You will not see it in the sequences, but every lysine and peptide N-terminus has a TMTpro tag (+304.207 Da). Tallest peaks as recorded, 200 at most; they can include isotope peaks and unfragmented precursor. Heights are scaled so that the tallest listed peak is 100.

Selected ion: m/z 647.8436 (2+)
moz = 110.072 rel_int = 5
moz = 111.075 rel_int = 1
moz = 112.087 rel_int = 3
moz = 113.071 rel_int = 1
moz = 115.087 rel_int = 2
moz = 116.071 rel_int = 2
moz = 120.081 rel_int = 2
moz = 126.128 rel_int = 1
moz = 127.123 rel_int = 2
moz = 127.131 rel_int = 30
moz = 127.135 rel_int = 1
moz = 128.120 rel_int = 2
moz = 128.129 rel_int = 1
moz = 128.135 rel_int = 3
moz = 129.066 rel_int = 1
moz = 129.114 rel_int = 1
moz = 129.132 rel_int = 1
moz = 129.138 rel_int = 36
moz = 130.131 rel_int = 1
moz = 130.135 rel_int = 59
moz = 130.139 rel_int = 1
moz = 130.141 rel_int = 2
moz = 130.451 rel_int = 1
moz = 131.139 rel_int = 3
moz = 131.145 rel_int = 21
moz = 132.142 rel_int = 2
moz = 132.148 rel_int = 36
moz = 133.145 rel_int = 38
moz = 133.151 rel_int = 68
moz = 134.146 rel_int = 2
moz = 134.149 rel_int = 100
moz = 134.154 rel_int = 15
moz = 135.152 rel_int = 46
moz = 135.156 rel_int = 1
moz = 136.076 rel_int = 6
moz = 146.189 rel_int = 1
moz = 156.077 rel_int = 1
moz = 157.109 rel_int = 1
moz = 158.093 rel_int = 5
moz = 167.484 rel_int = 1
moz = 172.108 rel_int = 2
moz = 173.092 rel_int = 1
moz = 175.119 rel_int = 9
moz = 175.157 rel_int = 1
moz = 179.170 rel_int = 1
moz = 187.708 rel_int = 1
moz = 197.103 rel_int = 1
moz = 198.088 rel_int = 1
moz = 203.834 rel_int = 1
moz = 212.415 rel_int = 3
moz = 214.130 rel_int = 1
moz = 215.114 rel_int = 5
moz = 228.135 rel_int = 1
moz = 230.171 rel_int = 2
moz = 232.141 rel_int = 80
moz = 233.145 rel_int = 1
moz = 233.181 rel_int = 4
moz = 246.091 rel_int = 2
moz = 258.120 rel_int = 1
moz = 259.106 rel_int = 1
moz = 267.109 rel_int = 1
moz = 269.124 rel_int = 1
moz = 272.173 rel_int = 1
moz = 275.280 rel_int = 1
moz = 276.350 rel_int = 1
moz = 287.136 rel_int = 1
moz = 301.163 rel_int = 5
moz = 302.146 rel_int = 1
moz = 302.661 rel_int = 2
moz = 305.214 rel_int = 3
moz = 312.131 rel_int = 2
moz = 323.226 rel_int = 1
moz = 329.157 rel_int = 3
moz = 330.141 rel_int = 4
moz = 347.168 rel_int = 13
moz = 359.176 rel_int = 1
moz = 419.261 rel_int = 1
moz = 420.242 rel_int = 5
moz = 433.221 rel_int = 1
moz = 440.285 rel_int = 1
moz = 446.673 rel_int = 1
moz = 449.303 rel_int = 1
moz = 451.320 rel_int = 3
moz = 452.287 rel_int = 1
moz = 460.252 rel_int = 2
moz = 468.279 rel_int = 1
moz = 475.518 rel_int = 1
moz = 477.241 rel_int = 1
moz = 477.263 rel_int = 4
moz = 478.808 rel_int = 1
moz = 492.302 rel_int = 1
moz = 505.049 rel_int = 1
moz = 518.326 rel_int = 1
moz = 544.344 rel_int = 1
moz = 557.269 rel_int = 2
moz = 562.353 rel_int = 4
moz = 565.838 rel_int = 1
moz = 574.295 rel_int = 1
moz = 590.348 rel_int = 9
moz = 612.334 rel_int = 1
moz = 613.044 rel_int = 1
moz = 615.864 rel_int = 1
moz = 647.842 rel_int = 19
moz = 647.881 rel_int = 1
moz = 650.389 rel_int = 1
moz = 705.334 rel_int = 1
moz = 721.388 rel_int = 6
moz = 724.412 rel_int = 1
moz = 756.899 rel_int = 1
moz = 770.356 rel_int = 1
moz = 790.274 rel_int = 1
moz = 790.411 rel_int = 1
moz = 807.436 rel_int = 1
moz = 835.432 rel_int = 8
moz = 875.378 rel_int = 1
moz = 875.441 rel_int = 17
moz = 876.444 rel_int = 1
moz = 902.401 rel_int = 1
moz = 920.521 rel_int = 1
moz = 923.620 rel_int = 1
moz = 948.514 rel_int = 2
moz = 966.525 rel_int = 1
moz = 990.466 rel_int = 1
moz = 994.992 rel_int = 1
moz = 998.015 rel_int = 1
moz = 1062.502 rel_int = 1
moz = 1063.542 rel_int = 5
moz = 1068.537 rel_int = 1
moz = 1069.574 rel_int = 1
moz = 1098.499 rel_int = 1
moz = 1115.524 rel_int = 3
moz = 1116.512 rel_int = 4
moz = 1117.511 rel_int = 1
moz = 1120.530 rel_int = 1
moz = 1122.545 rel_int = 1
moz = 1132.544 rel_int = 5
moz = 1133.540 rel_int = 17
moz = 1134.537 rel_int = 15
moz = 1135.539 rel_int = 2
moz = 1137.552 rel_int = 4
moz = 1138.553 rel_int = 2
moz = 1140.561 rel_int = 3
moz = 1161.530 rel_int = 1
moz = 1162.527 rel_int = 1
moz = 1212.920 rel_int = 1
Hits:
* DGIMNLN[+0.9840]GR [99%]
Precursor mass error: +4.2 ppm; From protein: Transcription initiation factor IIA subunit 1 (Gtf2a1, Q99PM3); Location: 357-365; Organism: Mus musculus; Neutral mass: 1293.673 Da
Interpreted peaks: imm. R-NH3 at 112.087, reporter ion at 126.128, reporter ion at 127.123, reporter ion at 127.131, reporter ion at 127.135, reporter ion at 128.129, reporter ion at 128.135, imm. R at 129.114, reporter ion at 129.132, reporter ion at 129.138, reporter ion at 130.131, reporter ion at 130.135, reporter ion at 130.139, reporter ion at 130.141, reporter ion at 131.139, reporter ion at 131.145, reporter ion at 132.142, reporter ion at 132.148, reporter ion at 133.145, reporter ion at 133.151, reporter ion at 134.146, reporter ion at 134.149, reporter ion at 134.154, reporter ion at 135.152, reporter ion at 135.156, y1-H2O+ at 157.109, y1-NH3+ at 158.093, y1+ at 175.119, y2-H2O+ at 214.130, y2-NH3+ at 215.114, internal NL at 228.135, y2+ at 232.141, y2+ M+1 at 233.145, internal MN at 246.091, intact tag at 305.214, y3-H2O+ at 329.157, y3-NH3+ at 330.141, y3+ at 347.168, internal IMN at 359.176, b1+ at 420.242, y4+ at 460.252, b2+ at 477.263, y5-NH3+ at 557.269, a3+ at 562.353, y5+ at 574.295, b3+ at 590.348, precursor++ at 647.842, y6+ at 705.334, b4+ at 721.388, a5+ at 807.436, b5+ at 835.432, y8+ at 875.441, y8+ M+1 at 876.444, a6+ at 920.521, b6+ at 948.514, b7+ at 1063.542

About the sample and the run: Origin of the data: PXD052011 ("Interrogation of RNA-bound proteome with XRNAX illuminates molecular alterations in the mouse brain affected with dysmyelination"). Source organism: Mus musculus. Conditions of this sample: material: whole brain. Peptides were produced with trypsin as the protease. Instrument used: Q Exactive HF-X. Fragmentation used: HCD.